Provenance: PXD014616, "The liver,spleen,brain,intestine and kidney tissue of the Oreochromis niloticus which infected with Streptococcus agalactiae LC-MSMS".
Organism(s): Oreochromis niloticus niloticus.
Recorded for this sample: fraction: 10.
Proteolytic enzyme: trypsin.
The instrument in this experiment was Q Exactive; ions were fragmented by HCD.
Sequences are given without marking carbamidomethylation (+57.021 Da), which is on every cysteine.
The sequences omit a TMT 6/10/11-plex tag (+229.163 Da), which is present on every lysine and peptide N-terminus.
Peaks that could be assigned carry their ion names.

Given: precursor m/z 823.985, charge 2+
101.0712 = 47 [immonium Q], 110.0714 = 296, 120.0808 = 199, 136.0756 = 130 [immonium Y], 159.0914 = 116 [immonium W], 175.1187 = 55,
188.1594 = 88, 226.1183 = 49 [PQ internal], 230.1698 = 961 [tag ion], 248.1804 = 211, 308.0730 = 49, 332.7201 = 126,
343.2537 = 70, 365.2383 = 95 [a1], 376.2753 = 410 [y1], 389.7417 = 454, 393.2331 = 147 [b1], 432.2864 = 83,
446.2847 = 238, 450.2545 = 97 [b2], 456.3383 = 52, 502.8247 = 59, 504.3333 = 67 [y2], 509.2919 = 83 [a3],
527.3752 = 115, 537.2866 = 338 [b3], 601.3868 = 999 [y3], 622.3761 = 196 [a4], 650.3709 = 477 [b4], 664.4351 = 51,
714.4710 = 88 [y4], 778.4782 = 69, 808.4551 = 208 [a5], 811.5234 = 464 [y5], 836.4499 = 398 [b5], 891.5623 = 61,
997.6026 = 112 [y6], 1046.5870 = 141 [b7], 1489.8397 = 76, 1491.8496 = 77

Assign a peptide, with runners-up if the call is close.
- YGSLWPLPQK 99%

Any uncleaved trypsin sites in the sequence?
No.

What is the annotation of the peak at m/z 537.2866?
The ion b3 gives the peak at m/z 537.2866; it corresponds to the first 3 residues (YGS), charge 1+.